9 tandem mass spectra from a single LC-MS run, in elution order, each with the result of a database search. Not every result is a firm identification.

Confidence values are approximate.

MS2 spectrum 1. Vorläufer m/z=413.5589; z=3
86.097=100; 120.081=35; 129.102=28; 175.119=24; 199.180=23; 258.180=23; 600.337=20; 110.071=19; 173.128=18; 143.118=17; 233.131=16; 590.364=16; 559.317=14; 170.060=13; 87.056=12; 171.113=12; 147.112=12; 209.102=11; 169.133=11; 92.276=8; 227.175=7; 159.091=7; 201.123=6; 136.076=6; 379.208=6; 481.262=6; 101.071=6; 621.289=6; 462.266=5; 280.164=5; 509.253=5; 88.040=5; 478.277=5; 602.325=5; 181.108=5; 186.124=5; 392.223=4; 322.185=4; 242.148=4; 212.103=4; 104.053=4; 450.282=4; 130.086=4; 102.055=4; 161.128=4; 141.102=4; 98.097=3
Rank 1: HALGVSNPSSLR selected as M+1
Certainty: 95%
Explained peaks: 86.097 is L/I immonium, 175.119 is y(1)+, 110.071 is H immonium, 559.317 is y(5)+, 87.056 is N immonium, 209.102 is b(2)+, 379.208 is b(4)+, 462.266 is y(4)+, 280.164 is y(5)++, 478.277 is b(5)+, 181.108 is a(2)+, 322.185 is b(3)+, 242.148 is int. ALG, 450.282 is a(5)+

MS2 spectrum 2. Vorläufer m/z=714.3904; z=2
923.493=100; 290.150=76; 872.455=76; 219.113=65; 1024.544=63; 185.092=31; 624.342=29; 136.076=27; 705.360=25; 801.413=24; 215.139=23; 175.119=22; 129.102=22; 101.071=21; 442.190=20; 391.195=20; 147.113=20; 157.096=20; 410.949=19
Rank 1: AFAITPTTPPSPAR selected as M+1
Certainty: 90%
Explained peaks: 923.493 is y(9)+, 290.150 is b(3)+, 219.113 is b(2)+, 1024.544 is y(10)+, 185.092 is int. PS, 624.342 is y(6)+, 215.139 is int. IT, 175.119 is y(1)+, 157.096 is int. PS-CO

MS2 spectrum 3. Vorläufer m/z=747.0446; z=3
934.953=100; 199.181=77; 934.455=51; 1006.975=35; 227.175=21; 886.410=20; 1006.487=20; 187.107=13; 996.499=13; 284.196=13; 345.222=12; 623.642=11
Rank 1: LIGSPPGYVGHEDGGQLTDAVR selected as M+1
Certainty: 60%
Explained peaks: 934.953 is y(18)++ iso1, 199.181 is a(2)+, 934.455 is y(18)++, 227.175 is b(2)+, 1006.487 is y(20)++, 284.196 is b(3)+, 345.222 is y(3)+

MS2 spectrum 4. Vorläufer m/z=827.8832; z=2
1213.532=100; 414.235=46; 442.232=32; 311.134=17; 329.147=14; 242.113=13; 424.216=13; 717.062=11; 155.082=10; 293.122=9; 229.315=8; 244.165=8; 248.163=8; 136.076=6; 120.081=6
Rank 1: PGSSLPDYNFEEATK
Certainty: 90%
Explained peaks: 1213.532 is y(10)+, 414.235 is a(5)+, 442.232 is b(5)+, 311.134 is b(4)-H2O+, 329.147 is b(4)+, 242.113 is b(3)+, 424.216 is b(5)-H2O+, 155.082 is b(2)+, 248.163 is y(2)+, 136.076 is Y immonium, 120.081 is F immonium

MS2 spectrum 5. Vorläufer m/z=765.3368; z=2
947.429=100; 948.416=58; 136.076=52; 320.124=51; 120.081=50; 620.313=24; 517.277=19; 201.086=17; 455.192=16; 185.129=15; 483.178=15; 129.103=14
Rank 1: FGDYVPDDPNSFR selected as M+1
Certainty: 80%
Explained peaks: 947.429 is y(8)+, 136.076 is Y immonium, 320.124 is b(3)+, 120.081 is F immonium, 620.313 is y(5)+, 455.192 is a(4)+, 483.178 is b(4)+

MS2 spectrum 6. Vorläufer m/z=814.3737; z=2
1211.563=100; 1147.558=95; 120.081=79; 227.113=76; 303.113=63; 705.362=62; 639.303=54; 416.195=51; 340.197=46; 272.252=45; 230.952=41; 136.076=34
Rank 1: GGGMLPFM[+15.9949]DPNVYGR selected as M+1
Certainty: 60%
Explained peaks: 1211.563 is y(10)+, 1147.558 is y(10)-CH4SO+, 120.081 is F immonium, 303.113 is b(4)+, 705.362 is y(6)+, 416.195 is b(5)+, 136.076 is Y immonium

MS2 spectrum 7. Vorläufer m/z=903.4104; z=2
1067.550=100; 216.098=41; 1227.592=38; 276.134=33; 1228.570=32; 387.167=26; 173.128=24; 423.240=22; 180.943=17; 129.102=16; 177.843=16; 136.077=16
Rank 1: SQSEFC[+57.0215]PTLFADFTR
Certainty: 90%
Explained peaks: 1067.550 is y(9)+, 216.098 is b(2)+, 1227.592 is y(10)+, 423.240 is y(3)+

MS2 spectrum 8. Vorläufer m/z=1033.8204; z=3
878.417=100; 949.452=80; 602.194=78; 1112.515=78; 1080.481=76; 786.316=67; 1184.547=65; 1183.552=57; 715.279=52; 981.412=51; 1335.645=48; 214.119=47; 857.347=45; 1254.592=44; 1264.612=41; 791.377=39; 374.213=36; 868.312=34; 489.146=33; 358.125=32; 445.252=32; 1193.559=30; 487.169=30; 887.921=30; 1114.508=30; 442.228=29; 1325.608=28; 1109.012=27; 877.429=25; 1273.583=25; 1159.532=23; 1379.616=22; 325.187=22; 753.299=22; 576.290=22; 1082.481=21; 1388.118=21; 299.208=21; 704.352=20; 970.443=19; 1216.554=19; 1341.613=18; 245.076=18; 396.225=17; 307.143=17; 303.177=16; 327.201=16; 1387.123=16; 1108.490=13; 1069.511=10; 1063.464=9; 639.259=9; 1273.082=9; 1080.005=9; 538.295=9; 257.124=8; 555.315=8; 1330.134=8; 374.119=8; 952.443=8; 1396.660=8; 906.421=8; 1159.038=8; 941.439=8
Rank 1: AAAIDINNTGPGDFPLNAAAAYASSQMAAQR + a sodium ion in place of a proton (+21.982 Da) (site open)
Certainty: 90%
Explained peaks: 878.417 is y(8)+, 949.452 is y(9)+, 1112.515 is y(10)+, 1184.547 is y(11)+ iso1, 1183.552 is y(11)+, 214.119 is b(3)+, 1254.592 is y(12)+, 791.377 is y(7)+, 374.213 is y(3)+, 445.252 is y(4)+, 442.228 is b(5)+, 1325.608 is y(13)+, 1273.583 is y(25)++ iso1, 1379.616 is b(14)+, 325.187 is int. PLN, 576.290 is y(5)+, 299.208 is a(4)+, 704.352 is y(6)+, 396.225 is int. PLNA, 303.177 is y(2)+, 327.201 is b(4)+, 1387.123 is y(27)++, 1273.082 is y(25)++, 1080.005 is y(21)++, 538.295 is int. PLNAAA, 257.124 is int. NAA, 555.315 is b(6)+, 1396.660 is y(14)+, 1159.038 is y(23)++

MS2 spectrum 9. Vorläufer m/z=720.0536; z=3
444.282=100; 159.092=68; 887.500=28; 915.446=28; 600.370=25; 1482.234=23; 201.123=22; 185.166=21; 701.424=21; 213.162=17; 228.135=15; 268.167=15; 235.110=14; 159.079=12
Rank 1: VLEQDVTEVVSAWTGVPVTK selected as M+1
Certainty: 90%
Explained peaks: 444.282 is y(4)+, 159.092 is W immonium, 887.500 is y(8)+, 600.370 is y(6)+, 201.123 is int. VT, 185.166 is a(2)+, 701.424 is y(7)+, 213.162 is b(2)+

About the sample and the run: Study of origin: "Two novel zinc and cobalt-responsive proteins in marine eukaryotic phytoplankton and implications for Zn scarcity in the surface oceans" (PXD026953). The sample: organism: Thalassiosira pseudonana; strain: CCMP1335; material: whole cells; treatment: zinc added (no cobalt); time: log phase; medium: EDTA-buffered trace metal seawater medium. Peptides were generated by digestion with trypsin. The mass spectrometer was Q Exactive.